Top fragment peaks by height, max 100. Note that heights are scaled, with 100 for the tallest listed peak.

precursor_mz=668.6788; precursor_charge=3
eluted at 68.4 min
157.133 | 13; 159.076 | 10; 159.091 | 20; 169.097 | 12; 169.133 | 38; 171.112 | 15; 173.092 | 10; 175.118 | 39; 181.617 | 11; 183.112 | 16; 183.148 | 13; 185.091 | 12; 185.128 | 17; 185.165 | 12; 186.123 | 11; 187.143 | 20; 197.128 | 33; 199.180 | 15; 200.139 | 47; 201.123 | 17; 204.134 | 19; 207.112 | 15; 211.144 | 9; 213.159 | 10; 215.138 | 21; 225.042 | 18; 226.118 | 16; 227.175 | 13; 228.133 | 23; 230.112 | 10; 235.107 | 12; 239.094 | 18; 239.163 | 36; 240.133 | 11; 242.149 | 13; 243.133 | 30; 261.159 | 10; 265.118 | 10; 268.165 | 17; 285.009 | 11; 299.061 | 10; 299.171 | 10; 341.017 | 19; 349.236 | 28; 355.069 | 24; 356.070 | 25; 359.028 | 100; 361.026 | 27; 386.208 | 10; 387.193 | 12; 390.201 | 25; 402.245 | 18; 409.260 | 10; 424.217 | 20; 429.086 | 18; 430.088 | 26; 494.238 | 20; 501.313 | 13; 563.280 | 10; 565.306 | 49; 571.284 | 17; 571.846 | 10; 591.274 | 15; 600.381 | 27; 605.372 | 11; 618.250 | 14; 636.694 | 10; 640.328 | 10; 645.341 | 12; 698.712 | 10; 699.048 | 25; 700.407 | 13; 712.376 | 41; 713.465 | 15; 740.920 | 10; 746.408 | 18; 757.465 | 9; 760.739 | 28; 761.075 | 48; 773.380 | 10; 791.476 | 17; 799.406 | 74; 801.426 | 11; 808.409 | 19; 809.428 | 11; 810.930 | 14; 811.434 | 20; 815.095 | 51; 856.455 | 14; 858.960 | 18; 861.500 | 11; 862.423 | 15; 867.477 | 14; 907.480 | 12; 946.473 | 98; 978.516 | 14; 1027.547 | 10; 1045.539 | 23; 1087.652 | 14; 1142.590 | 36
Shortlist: {"YEQGLISAPVFSFYLNR": 0.99}
Theoretical neutral mass: 2003.0153 Da
Precursor error: -0.3 ppm
Intensity explained: 25%
Backbone bonds with an ion: 10 of 16
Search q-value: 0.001
Protein's organism: Drosophila melanogaster
Cleavage: one end was not made by the enzyme
Matched peaks: 175.118: y1; 402.245: y3; 565.306: y4; 712.376: y5; 799.406: y6; 946.473: y7; 1045.539: y8; 1142.590: y9; 856.455: y15 2+; 591.274: b5; 862.423: b8; 563.280: y9-NH3 2+; 773.380: b7-H2O; 265.118: a2; 268.165: internal APV; 299.171: internal QGL; 424.217: internal FYL

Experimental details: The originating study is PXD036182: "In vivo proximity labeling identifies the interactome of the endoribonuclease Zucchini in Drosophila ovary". The sample was obtained from Drosophila melanogaster. Sample conditions: material: ovary; genotype: transgenic Zucchini-TurboID; treatment: bait: Zucchini-TurboID; extract: streptavidin-enriched biotinylated peptides. The digest was prepared with trypsin. The fragmentation method was HCD, and the measurements were made on Orbitrap Eclipse.